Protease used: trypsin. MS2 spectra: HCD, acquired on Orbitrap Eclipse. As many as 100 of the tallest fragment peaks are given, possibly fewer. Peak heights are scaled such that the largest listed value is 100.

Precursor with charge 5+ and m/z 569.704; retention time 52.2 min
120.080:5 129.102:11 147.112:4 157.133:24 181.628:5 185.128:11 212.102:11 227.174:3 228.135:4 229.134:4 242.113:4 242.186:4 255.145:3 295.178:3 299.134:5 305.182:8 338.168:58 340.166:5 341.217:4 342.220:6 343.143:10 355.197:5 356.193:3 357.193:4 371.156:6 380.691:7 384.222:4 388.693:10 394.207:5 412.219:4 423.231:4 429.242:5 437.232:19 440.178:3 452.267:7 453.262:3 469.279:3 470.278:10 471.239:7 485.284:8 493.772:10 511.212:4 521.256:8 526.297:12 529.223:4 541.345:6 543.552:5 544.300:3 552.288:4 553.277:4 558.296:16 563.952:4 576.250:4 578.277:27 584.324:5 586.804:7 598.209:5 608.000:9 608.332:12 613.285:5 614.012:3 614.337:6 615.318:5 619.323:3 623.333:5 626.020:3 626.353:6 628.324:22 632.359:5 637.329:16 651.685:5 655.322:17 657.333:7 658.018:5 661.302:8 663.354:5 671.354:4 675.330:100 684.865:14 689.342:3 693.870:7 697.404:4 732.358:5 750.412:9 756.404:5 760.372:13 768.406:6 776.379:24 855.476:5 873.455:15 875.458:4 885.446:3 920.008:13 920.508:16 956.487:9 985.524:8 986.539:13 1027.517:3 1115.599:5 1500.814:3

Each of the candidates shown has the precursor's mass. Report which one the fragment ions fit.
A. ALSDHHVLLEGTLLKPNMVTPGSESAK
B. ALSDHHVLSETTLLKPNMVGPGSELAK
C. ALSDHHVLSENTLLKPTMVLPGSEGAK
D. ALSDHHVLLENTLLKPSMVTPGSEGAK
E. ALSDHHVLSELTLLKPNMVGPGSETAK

Choice A, ALSDHHVLLEGTLLKPNMVTPGSESAK. Compare the matched b and y ions: 25 for A, 11 for B, 11 for C, 13 for D and 10 for E.

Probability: 99%
Matched peaks: 675.330 y7, 338.168 y7^2, 578.277 y6, 776.379 y8, 157.133 a2, 628.324 b12-H2O^2, 437.232 b8^2, 558.296 b10^2, 637.329 b12^2, 920.508 b17^2 isotope, 873.455 b8, 684.865 b13-H2O^2, 760.372 b7, 920.008 b17^2, 986.539 b9, 129.102 y1-H2O, 185.128 b2, 212.102 internal PN, 493.772 b9^2, 343.143 internal PNM, 388.693 y8^2, 750.412 b14^2, 661.302 b6, 305.182 y3, 521.256 y5, 985.524 b18^2, 693.870 b13^2, 380.691 b7^2, 586.804 b11^2, 471.239 internal KPNM, 371.156 internal PGSE, 756.404 b21^3, 658.018 y19^3, 355.197 internal VTPG, 242.113 internal PGS, 242.186 internal LK, 529.223 internal PGSESA, 147.112 y1, 227.174 internal LL